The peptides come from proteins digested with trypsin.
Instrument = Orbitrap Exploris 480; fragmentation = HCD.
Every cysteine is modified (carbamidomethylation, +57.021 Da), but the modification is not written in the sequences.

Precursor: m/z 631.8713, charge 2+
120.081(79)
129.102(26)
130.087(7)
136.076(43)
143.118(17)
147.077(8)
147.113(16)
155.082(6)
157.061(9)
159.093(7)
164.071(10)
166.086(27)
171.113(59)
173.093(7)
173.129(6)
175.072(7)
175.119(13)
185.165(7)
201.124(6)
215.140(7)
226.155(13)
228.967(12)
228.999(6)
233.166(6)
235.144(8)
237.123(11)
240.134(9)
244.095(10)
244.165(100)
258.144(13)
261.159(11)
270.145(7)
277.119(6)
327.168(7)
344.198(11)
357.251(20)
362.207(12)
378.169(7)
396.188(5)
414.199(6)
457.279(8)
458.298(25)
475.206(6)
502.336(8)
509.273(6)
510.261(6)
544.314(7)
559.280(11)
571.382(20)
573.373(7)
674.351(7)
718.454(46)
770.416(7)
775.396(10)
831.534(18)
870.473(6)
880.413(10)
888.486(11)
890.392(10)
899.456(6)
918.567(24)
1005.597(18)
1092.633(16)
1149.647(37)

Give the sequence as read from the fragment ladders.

The precursor ion at m/z 631.8713 carries charge 2+, so its neutral mass is 1261.728 Da.

y-ion ladder, read starting at the C-terminus, from H2O plus a proton (19.018):
y1 147.113: +128.095 = K
y2 244.165: +97.052 = P
y3 357.251: +113.086 = L/I
y4 458.298: +101.047 = T
y5 571.382: +113.084 = L/I
y6 718.454: +147.072 = F
y7 831.534: +113.080 = L/I
y8 918.567: +87.033 = S
y9 1005.597: +87.030 = S
y10 1092.633: +87.036 = S
y11 1149.647: +57.014 = G
From the last y ion up to MH+: 113.09 = L/I

Starting from a proton (1.007), the b series reads from the N-terminus:
b2 171.113: +170.106 = a gap that could be A + V, or G + L/I
b3 258.144: +87.031 = S

LGSSSLFITLPK matches; calculated mass 1261.728 Da. Caveat: nothing in these steps tells L from I.

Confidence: very strong, 99%
Fragment matches: 120.081: F immonium | 129.102: y1-H2O | 130.087: y1-NH3 | 143.118: a2 | 147.077: internal SS-CO | 147.113: y1 | 157.061: internal SS-H2O | 171.113: b2 | 173.129: internal SL-CO | 175.072: internal SS | 201.124: internal SL | 215.140: internal IT | 226.155: y2-H2O | 233.166: internal LF-CO | 240.134: b3-H2O | 244.165: y2 | 258.144: b3 | 261.159: internal LF | 327.168: b4-H2O | 344.198: internal FIT-H2O | 357.251: y3 | 362.207: internal FIT | 414.199: b5-H2O | 458.298: y4 | 571.382: y5 | 674.351: b7-H2O | 718.454: y6 | 831.534: y7 | 888.486: b9-H2O | 918.567: y8 | 1005.597: y9 | 1092.633: y10 | 1149.647: y11